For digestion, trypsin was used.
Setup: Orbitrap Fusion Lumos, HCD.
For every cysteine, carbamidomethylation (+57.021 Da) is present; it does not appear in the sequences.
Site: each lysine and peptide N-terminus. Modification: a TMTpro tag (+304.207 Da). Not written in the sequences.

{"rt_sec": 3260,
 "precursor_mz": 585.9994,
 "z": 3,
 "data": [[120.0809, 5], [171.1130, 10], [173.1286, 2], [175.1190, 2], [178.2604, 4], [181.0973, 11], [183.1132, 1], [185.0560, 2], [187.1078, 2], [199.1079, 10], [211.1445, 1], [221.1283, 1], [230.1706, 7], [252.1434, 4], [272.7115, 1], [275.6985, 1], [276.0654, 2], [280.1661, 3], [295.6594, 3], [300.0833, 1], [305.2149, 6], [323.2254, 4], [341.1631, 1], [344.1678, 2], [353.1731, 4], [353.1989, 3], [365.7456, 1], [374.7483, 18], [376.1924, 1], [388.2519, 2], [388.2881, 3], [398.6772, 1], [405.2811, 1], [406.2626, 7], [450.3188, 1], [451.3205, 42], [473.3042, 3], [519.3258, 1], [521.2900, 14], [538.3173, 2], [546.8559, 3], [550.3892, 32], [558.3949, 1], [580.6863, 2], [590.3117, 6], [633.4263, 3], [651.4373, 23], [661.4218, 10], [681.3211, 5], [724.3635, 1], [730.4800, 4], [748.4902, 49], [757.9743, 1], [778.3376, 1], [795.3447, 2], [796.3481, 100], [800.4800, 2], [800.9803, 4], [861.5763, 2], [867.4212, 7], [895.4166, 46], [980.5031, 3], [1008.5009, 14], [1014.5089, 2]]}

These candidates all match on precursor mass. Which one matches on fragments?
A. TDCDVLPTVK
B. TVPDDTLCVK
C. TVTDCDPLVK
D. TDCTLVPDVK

A fits best. Matched ions (b and y): 13 for A, 4 for B, 4 for C and 6 for D.

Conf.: firm, 99%
Peak labels:
451.3205	y1
550.3892	y2
275.6985	y2 2+
651.4373	y3
748.4902	y4
374.7483	y4 2+
861.5763	y5
406.2626	b1
521.2900	b2
681.3211	b3
796.3481	b4
895.4166	b5
1008.5009	b6
633.4263	y3-H2O
730.4800	y4-H2O
365.7456	y4-H2O 2+
778.3376	b4-H2O
867.4212	a5
980.5031	a6
171.1130	internal-PT-CO
181.0973	internal-PT-H2O
199.1079	internal-PT
211.1445	internal-LP
276.0654	internal-DC
305.2149	whole tag